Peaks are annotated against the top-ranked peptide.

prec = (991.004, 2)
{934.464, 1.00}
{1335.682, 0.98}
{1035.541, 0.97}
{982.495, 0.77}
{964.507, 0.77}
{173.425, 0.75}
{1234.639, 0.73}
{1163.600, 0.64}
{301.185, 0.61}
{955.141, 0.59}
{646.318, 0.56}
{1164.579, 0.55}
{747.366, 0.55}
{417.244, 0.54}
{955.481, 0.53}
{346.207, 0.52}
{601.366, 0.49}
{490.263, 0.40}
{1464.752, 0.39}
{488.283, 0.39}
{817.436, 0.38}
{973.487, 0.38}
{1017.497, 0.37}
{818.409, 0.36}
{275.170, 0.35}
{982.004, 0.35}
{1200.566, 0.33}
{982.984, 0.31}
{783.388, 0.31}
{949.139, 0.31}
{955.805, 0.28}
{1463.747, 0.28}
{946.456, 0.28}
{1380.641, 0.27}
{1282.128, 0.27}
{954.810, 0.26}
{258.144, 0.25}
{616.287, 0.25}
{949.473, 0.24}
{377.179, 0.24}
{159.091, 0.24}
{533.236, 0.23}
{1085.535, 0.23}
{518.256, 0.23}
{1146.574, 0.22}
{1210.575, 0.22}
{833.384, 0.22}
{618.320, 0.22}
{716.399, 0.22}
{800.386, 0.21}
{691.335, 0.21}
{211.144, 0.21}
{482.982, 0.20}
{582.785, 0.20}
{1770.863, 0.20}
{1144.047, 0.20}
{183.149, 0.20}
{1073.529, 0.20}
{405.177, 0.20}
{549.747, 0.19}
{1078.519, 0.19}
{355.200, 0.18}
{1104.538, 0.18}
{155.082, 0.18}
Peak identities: y2+ +QK (275.170) | y3+ +A (346.207) | y4+ +A (417.244) | y5+ +A (488.283) | y6+ +L (601.366) | y7+ +D (716.399) | y8+ +T (817.436) | y9+ +F (964.507) | y10+ +A (1035.541) | y11+ +Q (1163.600) | y12+ +A (1234.639) | y13+ +T (1335.682) | y14+ +Q (1463.747) | y17+ +SGY (1770.863) | y18++ +P (934.464) | b2+ +LP (211.144) | b4+ +SG (355.200) | b5+ +Y (518.256) | b6+ +Q (646.318) | b7+ +T (747.366) | b8+ +A (818.409) | b9+ +Q (946.456) | b10+ +A (1017.497) | b11+ +F (1164.579) | b13+ +TD (1380.641) | y2-NH3+ (258.144) | b8-H2O+ (800.386) | a2+ (183.149) | a5+ (490.263) | a6+ (618.320) | parent-H2O++ (982.004) | parent-NH3++ (982.495) | PSGY internal (405.177) | PSGYQ internal (533.236) | y14+ 13C (1464.752)
Proposed sequence: LPSGYQTAQAFTDLAAAQK, 99%
Formula: C88H137N23O29 | Intensity explained: 64% | Bonds covered: 16 of 18 | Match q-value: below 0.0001 | Neutral mass: 1979.993 Da | Residues whose order the peaks leave open: S3-G4, Q18-K19

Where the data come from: Recorded for this sample: material: cell lysate; treatment: vehicle (DMSO); time: 4 h. Proteins were subjected to digestion with trypsin. The mass spectrometer used for acquisition was Orbitrap Fusion.